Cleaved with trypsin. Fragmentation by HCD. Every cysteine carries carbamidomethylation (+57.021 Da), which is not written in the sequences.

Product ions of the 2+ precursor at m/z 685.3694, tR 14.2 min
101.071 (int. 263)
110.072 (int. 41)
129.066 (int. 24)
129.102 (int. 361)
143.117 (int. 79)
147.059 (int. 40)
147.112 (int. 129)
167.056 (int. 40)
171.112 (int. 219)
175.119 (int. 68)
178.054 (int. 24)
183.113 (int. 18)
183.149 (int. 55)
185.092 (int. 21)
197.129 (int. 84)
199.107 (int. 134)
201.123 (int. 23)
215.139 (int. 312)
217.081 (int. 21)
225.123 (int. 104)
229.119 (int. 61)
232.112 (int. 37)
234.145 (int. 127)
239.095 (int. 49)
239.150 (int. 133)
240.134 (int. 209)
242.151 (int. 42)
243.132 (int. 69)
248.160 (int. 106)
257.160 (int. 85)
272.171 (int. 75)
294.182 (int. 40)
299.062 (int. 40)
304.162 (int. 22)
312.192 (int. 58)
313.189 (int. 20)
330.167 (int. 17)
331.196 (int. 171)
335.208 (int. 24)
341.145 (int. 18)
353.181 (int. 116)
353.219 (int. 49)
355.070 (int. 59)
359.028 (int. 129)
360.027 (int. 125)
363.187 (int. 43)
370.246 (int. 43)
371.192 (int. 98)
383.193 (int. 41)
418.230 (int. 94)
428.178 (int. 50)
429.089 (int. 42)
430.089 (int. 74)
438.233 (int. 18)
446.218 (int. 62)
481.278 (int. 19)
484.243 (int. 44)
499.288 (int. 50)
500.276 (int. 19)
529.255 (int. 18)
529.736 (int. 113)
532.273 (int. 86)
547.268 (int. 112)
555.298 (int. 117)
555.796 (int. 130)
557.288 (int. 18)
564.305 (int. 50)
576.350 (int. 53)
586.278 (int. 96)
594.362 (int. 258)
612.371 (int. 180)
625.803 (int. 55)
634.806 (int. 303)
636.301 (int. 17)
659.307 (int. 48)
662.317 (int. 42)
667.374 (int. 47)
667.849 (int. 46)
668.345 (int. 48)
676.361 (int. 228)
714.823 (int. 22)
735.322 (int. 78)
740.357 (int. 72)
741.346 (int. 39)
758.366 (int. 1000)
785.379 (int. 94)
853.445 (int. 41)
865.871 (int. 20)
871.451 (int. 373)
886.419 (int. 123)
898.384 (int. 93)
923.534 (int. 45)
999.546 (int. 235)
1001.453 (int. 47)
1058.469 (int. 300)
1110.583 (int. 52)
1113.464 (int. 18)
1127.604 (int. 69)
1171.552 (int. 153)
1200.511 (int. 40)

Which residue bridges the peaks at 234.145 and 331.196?
Subtraction gives 97.051, which matches the residue mass of proline (P) (97.053).

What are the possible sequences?
EIQKLPENSPSK
Confidence: 99%

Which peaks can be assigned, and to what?
  758.37 y7
  871.45 y8
  129.10 y1-18
  215.14 a2
  101.07 Imm-Q
  594.36 b5-18
  999.55 y9
  676.36 precursor-18^2
  612.37 b5
  331.20 y3
  555.80 y10-17^2
  147.11 y1
  234.15 y2
  555.30 y10-18^2
  353.18 b3-18
  225.12 b2-18
  371.19 b3
  418.23 y4
  532.27 y5
  257.16 internal QK
  740.36 y7-18
  1127.60 y10
  243.13 b2
  1110.58 y10-17
  499.29 b4
  428.18 internal PENS
  564.31 y10^2
  370.25 internal IQK
  242.15 internal IQ
  853.45 y8-18
  741.35 y7-17
  185.09 internal SP
  313.19 y3-18
  481.28 b4-18
  500.28 y9^2
  341.15 internal PEN

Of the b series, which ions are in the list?
b2, b3, b4 and b5.

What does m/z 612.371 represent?
Peak at m/z 612.371, assigned b5: the first 5 residues (EIQKL), charge 1+.